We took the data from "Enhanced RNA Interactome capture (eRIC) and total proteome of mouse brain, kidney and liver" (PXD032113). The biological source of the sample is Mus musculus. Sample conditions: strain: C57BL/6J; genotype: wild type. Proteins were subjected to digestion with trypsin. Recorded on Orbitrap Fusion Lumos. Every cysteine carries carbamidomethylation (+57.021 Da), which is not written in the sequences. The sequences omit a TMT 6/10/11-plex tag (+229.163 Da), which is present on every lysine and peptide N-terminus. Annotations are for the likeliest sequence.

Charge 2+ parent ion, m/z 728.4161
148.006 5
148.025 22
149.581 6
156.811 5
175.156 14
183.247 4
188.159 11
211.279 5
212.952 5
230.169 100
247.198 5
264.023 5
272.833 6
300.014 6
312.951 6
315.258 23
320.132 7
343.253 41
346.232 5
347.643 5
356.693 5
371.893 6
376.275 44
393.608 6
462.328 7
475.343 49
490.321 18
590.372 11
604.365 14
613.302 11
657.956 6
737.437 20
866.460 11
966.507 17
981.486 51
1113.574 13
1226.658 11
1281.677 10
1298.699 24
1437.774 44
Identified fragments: y1 at 376.275 | y2 at 475.343 | y3 at 590.372 | y4 at 737.437 | y6 at 966.507 | y7 at 1113.574 | b1 at 343.253 | b2 at 490.321 | b3 at 604.365 | b5 at 866.460 | b6 at 981.486 | a1 at 315.258 | a2 at 462.328 | tag ion at 230.169
Proposed sequence: LFNDFDVK
Confidence: very high, 99%
PTMs: only the fixed ones
Elemental formula: C63[13C]8H108N12[15N]2O18
Precursor error: +0.1 ppm
Bond coverage: 7 of 7
Organism: Mus musculus
Observed mass: 1454.818 Da
Order not shown by the fragments: none